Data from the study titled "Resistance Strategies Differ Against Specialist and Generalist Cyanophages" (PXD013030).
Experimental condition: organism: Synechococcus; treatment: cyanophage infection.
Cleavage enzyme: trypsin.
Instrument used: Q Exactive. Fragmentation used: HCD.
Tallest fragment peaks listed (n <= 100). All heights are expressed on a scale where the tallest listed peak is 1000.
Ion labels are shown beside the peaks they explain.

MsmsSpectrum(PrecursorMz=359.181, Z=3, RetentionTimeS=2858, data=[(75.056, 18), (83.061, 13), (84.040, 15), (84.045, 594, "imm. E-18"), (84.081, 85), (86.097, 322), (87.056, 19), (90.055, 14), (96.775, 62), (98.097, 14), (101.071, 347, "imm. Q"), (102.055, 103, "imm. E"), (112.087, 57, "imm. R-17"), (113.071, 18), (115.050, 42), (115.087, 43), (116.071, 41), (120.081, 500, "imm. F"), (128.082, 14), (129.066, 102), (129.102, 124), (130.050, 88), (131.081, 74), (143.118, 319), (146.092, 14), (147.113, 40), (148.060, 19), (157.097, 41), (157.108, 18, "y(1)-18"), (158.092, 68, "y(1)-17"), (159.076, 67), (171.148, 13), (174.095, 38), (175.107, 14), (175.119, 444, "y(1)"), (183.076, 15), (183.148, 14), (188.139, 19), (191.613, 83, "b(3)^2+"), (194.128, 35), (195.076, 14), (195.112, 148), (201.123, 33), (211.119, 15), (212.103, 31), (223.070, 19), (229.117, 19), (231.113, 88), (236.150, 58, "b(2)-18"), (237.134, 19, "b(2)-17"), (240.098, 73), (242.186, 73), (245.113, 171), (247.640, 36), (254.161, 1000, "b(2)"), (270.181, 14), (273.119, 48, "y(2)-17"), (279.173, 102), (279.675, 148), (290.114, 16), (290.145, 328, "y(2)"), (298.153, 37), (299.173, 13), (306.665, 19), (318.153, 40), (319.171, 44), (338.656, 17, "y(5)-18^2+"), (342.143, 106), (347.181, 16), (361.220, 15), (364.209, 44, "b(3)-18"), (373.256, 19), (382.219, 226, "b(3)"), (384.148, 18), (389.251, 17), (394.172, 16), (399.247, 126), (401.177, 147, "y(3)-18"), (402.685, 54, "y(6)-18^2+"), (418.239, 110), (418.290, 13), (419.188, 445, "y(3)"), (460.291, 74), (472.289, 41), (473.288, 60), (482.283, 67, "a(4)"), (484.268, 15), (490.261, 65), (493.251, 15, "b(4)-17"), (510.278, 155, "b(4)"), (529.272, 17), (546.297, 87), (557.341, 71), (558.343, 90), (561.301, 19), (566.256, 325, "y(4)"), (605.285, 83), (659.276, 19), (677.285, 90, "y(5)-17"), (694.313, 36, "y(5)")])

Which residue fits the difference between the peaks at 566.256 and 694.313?
Subtraction gives 128.057, which matches the residue mass of glutamine (Q) (128.059).

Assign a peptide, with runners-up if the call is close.
* RPQQFEDR, 0.99

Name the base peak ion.
m/z 254.161 is b(2): the first 2 residues (RP), charge 1+.